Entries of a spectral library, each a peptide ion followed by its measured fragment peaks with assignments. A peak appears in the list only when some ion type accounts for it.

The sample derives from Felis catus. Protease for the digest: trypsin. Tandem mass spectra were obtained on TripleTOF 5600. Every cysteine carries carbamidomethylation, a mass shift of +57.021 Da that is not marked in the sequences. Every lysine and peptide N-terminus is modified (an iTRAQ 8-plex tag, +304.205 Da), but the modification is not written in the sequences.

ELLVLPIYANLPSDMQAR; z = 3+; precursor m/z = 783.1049
<pre>
136.0761[34] = imm(Y)
175.1164[20] = y1
183.1507[30] = int LP-CO
211.1440[31] = int LP
228.1359[16] = int NL
374.2193[13] = y3
434.2480[25] = b1
445.2437[13] = int PIYA
505.2463[34] = y4
547.3386[39] = b2
620.2872[16] = y5
660.4260[44] = b3
672.3755[14] = int PIYANL
707.3069[20] = y6
759.5025[75] = b4
804.3820[100] = y7
872.5622[36] = b5
1031.5039[21] = y9
</pre>
Estimated confidence: 0.99

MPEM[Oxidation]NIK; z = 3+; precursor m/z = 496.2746
<pre>
305.2119[22] = intact tag
408.2566[15] = a1
436.2516[100] = b1
451.3155[61] = y1
564.4017[8] = y2
661.4283[5] = y3-NH3
662.3477[25] = b3
678.4487[5] = y3
</pre>
Estimated confidence: 0.99